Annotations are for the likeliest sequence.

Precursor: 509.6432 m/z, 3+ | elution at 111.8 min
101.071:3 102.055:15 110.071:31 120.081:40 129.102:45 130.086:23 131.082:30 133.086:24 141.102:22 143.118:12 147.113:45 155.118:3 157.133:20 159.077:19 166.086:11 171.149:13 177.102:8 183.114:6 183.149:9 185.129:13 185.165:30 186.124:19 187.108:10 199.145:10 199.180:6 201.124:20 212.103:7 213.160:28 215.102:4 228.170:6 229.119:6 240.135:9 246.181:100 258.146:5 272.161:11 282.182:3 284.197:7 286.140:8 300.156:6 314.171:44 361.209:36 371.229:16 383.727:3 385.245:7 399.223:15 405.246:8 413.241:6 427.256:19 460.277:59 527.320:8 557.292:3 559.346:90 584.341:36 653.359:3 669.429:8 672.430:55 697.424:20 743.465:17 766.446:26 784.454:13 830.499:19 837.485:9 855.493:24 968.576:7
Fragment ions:
ion	m/z
y1	147.11
y2	246.18
y3	361.21
y4	460.28
y5	559.35
y6	672.43
y7	743.47
y8	830.50
b1	186.12
b4	527.32
b5	584.34
b6	697.42
b7	784.45
b8	855.49
b9	968.58
y1-H2O	129.10
y1-NH3	130.09
y2-H2O	228.17
b2-NH3	282.18
b2-H2O^2	141.10
b7-H2O	766.45
b7-H2O^2	383.73
b8-H2O	837.49
a6	669.43
int(SA-CO)	131.08
int(AL-CO)	157.13
int(SA)	159.08
int(VV-CO)	171.15
int(LS-H2O)	183.11
int(AL)	185.13
int(LV-CO)	185.17
int(VD-CO)	187.11
int(VV)	199.15
int(LS)	201.12
int(LV)	213.16
int(VD)	215.10
int(VE)	229.12
int(GLS-H2O)	240.14
int(GLS)	258.15
int(LSA)	272.16
int(ALV)	284.20
int(VEG)	286.14
int(EGL)	300.16
int(VVD)	314.17
int(SALV)	371.23
int(LSAL)	385.25
int(LVEG)	399.22
int(VVDV)	413.24
int(LVVD)	427.26
immonium E	102.06
Sequence: (+57.02)-KLVEGLSALVVDVK - probable
Monoisotopic mass: 1525.9079 Da
Precursor error: -0.1 ppm
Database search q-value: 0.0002
Protein match: Thymidine phosphorylase (TYMP, P19971)
Location: 222-235
Taxon: Homo sapiens
Neutral mass: 1525.908 Da

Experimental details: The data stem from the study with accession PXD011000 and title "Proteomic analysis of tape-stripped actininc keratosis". Sampled organism(s): Homo sapiens. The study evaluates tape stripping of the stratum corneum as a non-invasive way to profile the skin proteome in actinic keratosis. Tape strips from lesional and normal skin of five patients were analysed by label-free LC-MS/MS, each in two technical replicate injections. Recorded for this sample: material: skin stratum corneum (tape strip); clinical group: actinic keratosis lesion. Digestion enzyme: trypsin. Fragmentation by HCD; spectra measured on Q Exactive.